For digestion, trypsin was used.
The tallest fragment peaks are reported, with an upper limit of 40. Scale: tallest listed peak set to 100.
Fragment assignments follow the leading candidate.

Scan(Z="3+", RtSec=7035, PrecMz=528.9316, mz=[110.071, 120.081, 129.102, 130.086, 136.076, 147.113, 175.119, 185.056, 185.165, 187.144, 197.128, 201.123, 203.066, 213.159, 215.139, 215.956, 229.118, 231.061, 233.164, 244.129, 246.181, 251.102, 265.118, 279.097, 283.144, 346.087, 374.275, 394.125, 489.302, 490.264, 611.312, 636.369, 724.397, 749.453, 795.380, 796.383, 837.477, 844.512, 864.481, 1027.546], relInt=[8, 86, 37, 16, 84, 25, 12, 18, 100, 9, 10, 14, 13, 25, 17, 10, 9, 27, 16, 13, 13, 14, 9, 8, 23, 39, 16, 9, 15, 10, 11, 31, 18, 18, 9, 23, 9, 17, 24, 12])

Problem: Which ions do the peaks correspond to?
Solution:
m/z 120.081: Imm-F
m/z 129.102: y1-H2O
m/z 130.086: y1-NH3
m/z 136.076: Imm-Y
m/z 147.113: y1
m/z 185.165: a2
m/z 201.123: internal DL-CO
m/z 203.066: internal DD-CO
m/z 213.159: b2
m/z 229.118: internal DL
m/z 231.061: internal DD
m/z 244.129: internal DK
m/z 246.181: y2
m/z 251.102: internal DY-CO
m/z 279.097: internal DY
m/z 346.087: internal DDD
m/z 374.275: y3
m/z 394.125: internal DDY
m/z 489.302: y4
m/z 490.264: internal FDKV
m/z 636.369: y5
m/z 749.453: y6
m/z 864.481: y7
m/z 1027.546: y8

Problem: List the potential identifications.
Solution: LVDDDYDLFDKVK, probability 99%

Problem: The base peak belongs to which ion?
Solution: m/z 185.165, ion a2, the first 2 residues (LV), charge 1+, minus CO.

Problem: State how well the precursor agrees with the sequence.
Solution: Calculation gives m/z 528.9312, hence an error of +0.7 ppm.